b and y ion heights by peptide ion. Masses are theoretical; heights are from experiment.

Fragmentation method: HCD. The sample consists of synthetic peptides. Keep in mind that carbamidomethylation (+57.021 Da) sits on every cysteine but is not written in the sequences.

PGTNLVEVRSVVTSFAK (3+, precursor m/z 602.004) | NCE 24
147.113 45 y1
155.081 24 b2
183.113 6 y3^2
218.150 11 y2
256.129 18 b3
370.172 12 b4
452.250 6 y4
483.256 23 b5
527.288 11 b10^2
547.322 81 y10^2
553.298 31 y5
576.822 9 b11^2
582.325 8 b6
611.843 24 y11^2
626.356 10 b12^2
652.366 18 y6
661.377 69 y12^2
711.367 39 b7
717.919 26 y13^2
774.941 37 y14^2
810.436 18 b8
825.465 44 y15^2
829.449 16 b16^2
853.975 100 y16^2

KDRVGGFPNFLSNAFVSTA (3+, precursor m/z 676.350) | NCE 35
191.103 59 y2
244.129 2 b2
278.135 19 y3
380.709 5 b7^2
400.230 3 b3
429.235 7 b8^2
486.257 22 b9^2
499.299 1 b4
556.320 2 b5
559.791 36 b10^2
595.309 3 y6
613.342 4 b6
616.333 25 b11^2
659.849 14 b12^2
709.352 3 y7
716.870 38 b13^2
752.389 100 b14^2
760.410 30 b7
825.923 31 b15^2
875.457 8 b16^2
971.506 14 b9
1118.574 9 b10
1231.658 5 b11

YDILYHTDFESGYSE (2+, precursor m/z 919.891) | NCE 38
148.060 62 y1
235.092 100 y2
279.098 49 b2
392.182 45 b3
398.156 4 y3
505.266 16 b4
668.329 6 b5
805.388 13 b6
906.436 9 b7
1021.463 14 b8
1168.531 7 b9
1297.573 5 b10
1384.606 1 b11
1441.627 3 b12

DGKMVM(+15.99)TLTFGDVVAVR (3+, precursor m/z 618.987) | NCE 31
175.119 19 y1
274.187 4 y2
339.651 7 b6^2
345.224 20 y3
390.175 10 b7^2
432.191 4 b4
444.293 43 y4
497.241 14 b9^2
531.260 14 b5
543.361 31 y5
658.388 30 y6
678.295 16 b6
715.410 100 y7
779.343 35 b7
862.478 66 y8
892.427 12 b8
963.526 91 y9
993.474 3 b9

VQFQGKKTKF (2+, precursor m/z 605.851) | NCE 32
166.086 11 y1
228.134 74 b2
294.181 13 y2
375.203 11 b3
395.229 17 y3
492.287 43 y8^2
523.311 28 b9^2
523.324 28 y4
556.317 14 y9^2
708.440 23 y6
836.499 17 y7
917.520 14 b8
983.567 100 y8

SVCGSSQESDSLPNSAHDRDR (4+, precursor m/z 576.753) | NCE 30
175.119 8 y1
187.108 11 b2
347.138 5 b3
356.504 9 y9^3
404.160 2 b4
428.705 1 y7^2
446.247 2 y3
485.726 5 y8^2
491.192 4 b5
534.253 100 y9^2
578.224 2 b6
590.794 7 y10^2
634.311 40 y11^2
691.824 29 y12^2
706.282 4 b7
706.635 8 y19^3
735.340 48 y13^2
799.861 20 y14^2
835.325 3 b8
863.891 3 y15^2
907.407 3 y16^2
950.923 2 y17^2
1124.416 1 b11

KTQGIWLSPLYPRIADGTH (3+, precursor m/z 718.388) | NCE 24
156.077 100 y1
230.150 14 b2
257.124 6 y2
314.146 51 y3
357.700 2 b6^2
358.208 8 b3
415.230 3 b4
429.173 3 y4
433.728 9 y8^2
457.758 3 b8^2
506.285 3 b9^2
515.259 7 y9^2
528.314 32 b5
620.328 38 y11^2
663.844 45 y12^2
714.393 13 b6
720.386 31 y13^2
813.425 64 y14^2
827.477 12 b7
862.996 3 b15^2
866.448 19 y8
898.478 28 y16^2
914.509 9 b8
920.509 43 b16^2
949.020 2 b17^2
962.507 13 y17^2
999.544 56 b18^2
1013.031 28 y18^2
1029.511 5 y9
1124.646 3 b10
1239.648 7 y11